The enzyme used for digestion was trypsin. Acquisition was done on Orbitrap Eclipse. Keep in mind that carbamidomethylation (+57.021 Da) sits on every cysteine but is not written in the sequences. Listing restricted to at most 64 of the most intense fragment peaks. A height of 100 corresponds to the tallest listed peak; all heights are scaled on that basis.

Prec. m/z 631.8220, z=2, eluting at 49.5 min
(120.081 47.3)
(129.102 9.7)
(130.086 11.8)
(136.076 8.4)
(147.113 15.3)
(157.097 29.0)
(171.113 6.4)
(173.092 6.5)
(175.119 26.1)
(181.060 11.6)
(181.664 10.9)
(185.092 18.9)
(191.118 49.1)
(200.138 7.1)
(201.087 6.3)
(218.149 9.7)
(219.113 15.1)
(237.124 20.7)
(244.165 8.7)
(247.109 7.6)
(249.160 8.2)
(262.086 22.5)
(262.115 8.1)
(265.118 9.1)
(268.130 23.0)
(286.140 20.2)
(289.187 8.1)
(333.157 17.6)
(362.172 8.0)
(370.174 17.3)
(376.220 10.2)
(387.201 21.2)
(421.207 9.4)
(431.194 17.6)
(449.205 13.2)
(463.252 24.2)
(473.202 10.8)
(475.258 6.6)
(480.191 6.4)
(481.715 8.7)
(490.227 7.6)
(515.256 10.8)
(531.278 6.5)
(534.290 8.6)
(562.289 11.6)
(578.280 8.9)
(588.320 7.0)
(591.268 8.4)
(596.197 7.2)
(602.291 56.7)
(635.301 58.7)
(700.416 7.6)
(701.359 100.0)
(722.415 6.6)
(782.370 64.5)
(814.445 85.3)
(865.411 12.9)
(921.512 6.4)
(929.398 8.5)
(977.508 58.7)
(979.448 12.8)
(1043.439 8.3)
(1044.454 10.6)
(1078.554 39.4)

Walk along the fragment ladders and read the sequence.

The precursor at m/z 631.8220 with charge 2+ has a neutral mass of 1261.629 Da.

y series, reading in from the C-terminus, initial value water plus a proton (19.018):
y1 175.119: +156.101 = R
y3 387.201: +212.082 = possibly D + P (order not shown)
y4 515.256: +128.055 = Q
y5 602.291: +87.035 = S
y6 701.359: +99.068 = V
y7 814.445: +113.086 = L/I
y8 977.508: +163.063 = Y
y9 1078.554: +101.046 = T
Remainder from the last y ion to MH+: 184.08 = possibly P + S (order not shown)

From the N-terminus, the b series, with one proton (1.007) as its origin:
b2 185.092: +184.085 = possibly P + S (order not shown)
b3 286.140: +101.048 = T
b4 449.205: +163.065 = Y
b5 562.289: +113.084 = L/I

These singly charged ions give only part of the sequence: {184.085}TYLVSQ{212.082}R. Leu and Ile weigh the same, so both are written L.

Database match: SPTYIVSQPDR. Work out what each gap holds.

The gap of 184.085 is SP, calculated 184.085.
The gap of 212.082 is PD, calculated 212.080.
The whole peptide comes to 1261.630 Da, against 1261.629 measured.

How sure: secure, 99%
Marked peaks: 175.119 (y1) | 387.201 (y3) | 515.256 (y4) | 602.291 (y5) | 701.359 (y6) | 814.445 (y7) | 977.508 (y8) | 1078.554 (y9) | 185.092 (b2) | 286.140 (b3) | 449.205 (b4) | 562.289 (b5) | 370.174 (y3-17) | 268.130 (b3-18) | 431.194 (b4-18) | 157.097 (a2) | 421.207 (a4) | 534.290 (a5) | 237.124 (internal TY-28) | 247.109 (internal TY-18) | 265.118 (internal TY) | 362.172 (internal PTY) | 475.258 (internal PTYI) | 136.076 (imm(Y))
Apparently also in the isolation window: AFNM[Oxidation]FGDSSAAK, 2+, precursor 631.28. Ions: 147.113 (y1) | 218.149 (y2) | 219.113 (b2) | 289.187 (y3) | 333.157 (b3) | 376.220 (y4) | 463.252 (y5) | 480.191 (b4) | 578.280 (y6) | 635.301 (y7) | 782.370 (y8)